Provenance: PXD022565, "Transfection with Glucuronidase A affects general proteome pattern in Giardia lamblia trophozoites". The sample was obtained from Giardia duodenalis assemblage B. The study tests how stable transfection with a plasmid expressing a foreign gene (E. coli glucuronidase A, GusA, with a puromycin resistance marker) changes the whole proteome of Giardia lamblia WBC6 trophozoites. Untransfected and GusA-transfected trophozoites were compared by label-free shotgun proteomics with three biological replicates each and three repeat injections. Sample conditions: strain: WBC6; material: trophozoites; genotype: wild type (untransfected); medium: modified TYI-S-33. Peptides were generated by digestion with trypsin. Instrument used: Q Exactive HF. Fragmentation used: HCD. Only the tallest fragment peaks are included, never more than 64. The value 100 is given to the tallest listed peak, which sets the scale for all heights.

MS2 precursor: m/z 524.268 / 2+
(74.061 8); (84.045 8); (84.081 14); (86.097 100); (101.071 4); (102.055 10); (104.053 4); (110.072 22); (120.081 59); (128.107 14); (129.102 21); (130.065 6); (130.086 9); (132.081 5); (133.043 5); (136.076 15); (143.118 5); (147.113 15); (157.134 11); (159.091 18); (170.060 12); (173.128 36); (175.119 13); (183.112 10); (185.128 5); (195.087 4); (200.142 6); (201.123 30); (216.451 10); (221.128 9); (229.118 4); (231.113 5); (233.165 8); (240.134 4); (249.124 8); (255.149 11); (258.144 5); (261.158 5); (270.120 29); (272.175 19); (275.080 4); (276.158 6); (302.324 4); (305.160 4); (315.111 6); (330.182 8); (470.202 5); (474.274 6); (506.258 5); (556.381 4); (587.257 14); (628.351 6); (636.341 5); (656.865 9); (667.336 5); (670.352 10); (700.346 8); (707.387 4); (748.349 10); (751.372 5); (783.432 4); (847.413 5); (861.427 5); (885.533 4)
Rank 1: VTFLSMVHGG
Match probability: 0.90
Not ruled out: none in contention
PTMs: none; Chemical formula: C47H74N12O13S; Calculated mass: 1046.5219 Da; Intensity explained: 51%; Precursor neutral mass: 1046.521 Da; Residues whose order the peaks leave open: V1-T2, S5-V7, H8-G10
Assignments:
ion	m/z
imm(T)	74.061
imm(L/I)	86.097
imm(M)	104.053
imm(H)	110.072
imm(F)	120.081
a2	173.128
b2-H2O	183.112
int HG	195.087
b2	201.123
int TF-CO	221.128
int TF-H2O	231.113
int FL-CO	233.165
int TF	249.124
int FL	261.158
y3	270.120
b3-H2O	330.182
y6	587.257
y7	700.346
y8	847.413